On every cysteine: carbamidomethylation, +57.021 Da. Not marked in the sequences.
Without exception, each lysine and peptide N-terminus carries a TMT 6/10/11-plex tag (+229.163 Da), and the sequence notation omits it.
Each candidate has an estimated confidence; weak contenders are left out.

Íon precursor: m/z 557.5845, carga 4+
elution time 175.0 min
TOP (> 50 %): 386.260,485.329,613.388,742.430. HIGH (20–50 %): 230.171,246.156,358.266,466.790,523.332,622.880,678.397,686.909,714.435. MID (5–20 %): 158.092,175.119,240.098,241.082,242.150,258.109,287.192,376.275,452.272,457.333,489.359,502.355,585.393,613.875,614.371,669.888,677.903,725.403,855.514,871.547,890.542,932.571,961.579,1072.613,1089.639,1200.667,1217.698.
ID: GVVQELQQAISKLEAR
Match confidence: secure, 99%
Molecular formula: C92[13C]8H173N25[15N]2O29
Calculated mass: 2226.3102 Da
From protein: Elongation factor 1-delta (EEF1D, P29692)
Location: 96-111
Measured neutral mass: 2226.309 Da
Peak assignments: 175.119 [y1] | 246.156 [y2] | 932.571 [y6] | 466.790 [y6++] | 523.332 [y7++] | 622.880 [y9++] | 686.909 [y10++] | 287.192 [b1] | 386.260 [b2] | 485.329 [b3] | 613.388 [b4] | 742.430 [b5] | 855.514 [b6] | 158.092 [y1-NH3] | 613.875 [y9-H2O++] | 614.371 [y9-NH3++] | 677.903 [y10-H2O++] | 678.397 [y10-NH3++] | 725.403 [b5-NH3] | 358.266 [a2] | 457.333 [a3] | 585.393 [a4] | 714.435 [a5] | 240.098 [internal QE-H2O] | 242.150 [internal LQ] | 258.109 [internal QE] | 230.171 [whole tag]

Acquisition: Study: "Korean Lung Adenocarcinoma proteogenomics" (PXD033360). Material from Homo sapiens was analysed. Sample details: material: lung tissue; clinical group: never-smoker lung adenocarcinoma without EGFR or ALK alteration; extract: tryptic peptides, high-pH reversed-phase fraction, global proteome; fraction: 21. The protease used was trypsin. The peptide ions were fragmented by HCD; the mass spectrometer was Q Exactive.